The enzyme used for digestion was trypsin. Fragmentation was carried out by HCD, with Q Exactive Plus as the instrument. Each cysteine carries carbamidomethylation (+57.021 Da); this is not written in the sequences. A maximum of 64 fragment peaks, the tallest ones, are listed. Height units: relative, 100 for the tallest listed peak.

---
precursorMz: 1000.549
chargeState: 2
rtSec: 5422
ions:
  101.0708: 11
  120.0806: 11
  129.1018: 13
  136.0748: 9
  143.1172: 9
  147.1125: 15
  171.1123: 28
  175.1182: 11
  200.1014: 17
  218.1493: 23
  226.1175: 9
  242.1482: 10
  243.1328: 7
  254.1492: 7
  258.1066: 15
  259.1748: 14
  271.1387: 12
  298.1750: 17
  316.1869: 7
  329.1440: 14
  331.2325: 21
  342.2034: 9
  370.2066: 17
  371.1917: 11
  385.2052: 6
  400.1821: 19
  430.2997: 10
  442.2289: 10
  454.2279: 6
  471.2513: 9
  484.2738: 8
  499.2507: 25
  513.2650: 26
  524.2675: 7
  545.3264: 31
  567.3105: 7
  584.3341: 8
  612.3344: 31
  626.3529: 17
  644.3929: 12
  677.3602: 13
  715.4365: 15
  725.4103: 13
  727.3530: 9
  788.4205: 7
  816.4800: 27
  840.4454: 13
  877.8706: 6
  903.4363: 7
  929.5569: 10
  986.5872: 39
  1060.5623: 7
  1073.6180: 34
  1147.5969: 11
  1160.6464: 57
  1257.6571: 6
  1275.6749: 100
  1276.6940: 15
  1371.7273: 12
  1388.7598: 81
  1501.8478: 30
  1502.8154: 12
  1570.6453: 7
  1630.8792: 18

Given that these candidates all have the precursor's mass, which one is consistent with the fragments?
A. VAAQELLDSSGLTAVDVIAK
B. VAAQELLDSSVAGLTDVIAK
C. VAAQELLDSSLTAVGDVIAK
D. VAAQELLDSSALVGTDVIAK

A
Ion matches (b and y): 23 for A, 20 for B, 19 for C and 19 for D.

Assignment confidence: 99%
Marked peaks: 147.1125 [y1+] | 218.1493 [y2+] | 331.2325 [y3+] | 430.2997 [y4+] | 545.3264 [y5+] | 644.3929 [y6+] | 715.4365 [y7+] | 816.4800 [y8+] | 929.5569 [y9+] | 986.5872 [y10+] | 1073.6180 [y11+] | 1160.6464 [y12+] | 1275.6749 [y13+] | 1388.7598 [y14+] | 1501.8478 [y15+] | 1630.8792 [y16+] | 171.1123 [b2+] | 242.1482 [b3+] | 370.2066 [b4+] | 499.2507 [b5+] | 612.3344 [b6+] | 725.4103 [b7+] | 840.4454 [b8+] | 129.1018 [y1-H2O+] | 1257.6571 [y13-H2O+] | 1371.7273 [y14-NH3+] | 143.1172 [a2+] | 471.2513 [a5+] | 584.3341 [a6+] | 200.1014 [internal AQ] | 243.1328 [internal EL] | 258.1066 [internal QE] | 271.1387 [internal AAQ] | 329.1440 [internal AQE] | 342.2034 [internal LLD] | 371.1917 [internal QEL] | 385.2052 [internal AVDV] | 400.1821 [internal AAQE] | 442.2289 [internal AQEL] | 484.2738 [internal QELL] | 101.0708 [Imm-Q]